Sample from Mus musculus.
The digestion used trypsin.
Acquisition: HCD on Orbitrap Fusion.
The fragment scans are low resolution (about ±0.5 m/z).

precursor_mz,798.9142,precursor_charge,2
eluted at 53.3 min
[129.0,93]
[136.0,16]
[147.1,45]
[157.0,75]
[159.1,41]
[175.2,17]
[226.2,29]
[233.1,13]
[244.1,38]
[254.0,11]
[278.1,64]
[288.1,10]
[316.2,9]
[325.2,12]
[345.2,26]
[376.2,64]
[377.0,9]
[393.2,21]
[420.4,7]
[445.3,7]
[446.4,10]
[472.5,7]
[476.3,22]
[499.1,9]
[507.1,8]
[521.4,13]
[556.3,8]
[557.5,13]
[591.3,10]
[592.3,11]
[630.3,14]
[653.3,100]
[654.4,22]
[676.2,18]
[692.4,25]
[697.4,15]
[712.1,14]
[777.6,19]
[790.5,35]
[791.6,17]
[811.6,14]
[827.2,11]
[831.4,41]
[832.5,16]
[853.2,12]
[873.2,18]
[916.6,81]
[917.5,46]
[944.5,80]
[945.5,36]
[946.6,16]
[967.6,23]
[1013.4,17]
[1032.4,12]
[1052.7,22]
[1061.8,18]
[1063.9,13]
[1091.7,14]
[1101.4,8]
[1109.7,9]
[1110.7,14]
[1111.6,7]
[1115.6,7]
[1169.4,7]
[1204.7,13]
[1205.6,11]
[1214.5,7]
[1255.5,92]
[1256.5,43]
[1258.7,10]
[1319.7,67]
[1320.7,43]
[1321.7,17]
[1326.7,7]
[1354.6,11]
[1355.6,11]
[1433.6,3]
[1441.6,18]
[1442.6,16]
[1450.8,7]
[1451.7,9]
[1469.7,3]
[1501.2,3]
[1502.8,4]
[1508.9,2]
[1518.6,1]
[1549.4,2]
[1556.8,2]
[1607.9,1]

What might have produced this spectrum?
NRVFISNIPYDMK [near certain]

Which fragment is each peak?
129.0: y1-H2O
136.0: imm. Y
147.1: y1
278.1: y2
376.2: y3-NH3
377.0: y3-NH3 iso1
393.2: y3
521.4: b9++
556.3: y4
630.3: b5
653.3: y5
654.4: y5 iso1
831.4: b7
832.5: b7 iso1
944.5: b8
945.5: b8 iso1
967.6: y8
1204.7: b10
1205.6: b10 iso1
1319.7: b11
1320.7: b11 iso1
1326.7: y11
1433.6: b12-NH3
1450.8: b12

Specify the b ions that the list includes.
b5, b7, b8, b9, b10, b11 and b12.

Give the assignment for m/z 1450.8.
What appears at m/z 1450.8 is b12, namely the first 12 residues (NRVFISNIPYDM), charge 1+.

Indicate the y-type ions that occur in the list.
y1, y2, y3, y4, y5, y8 and y11.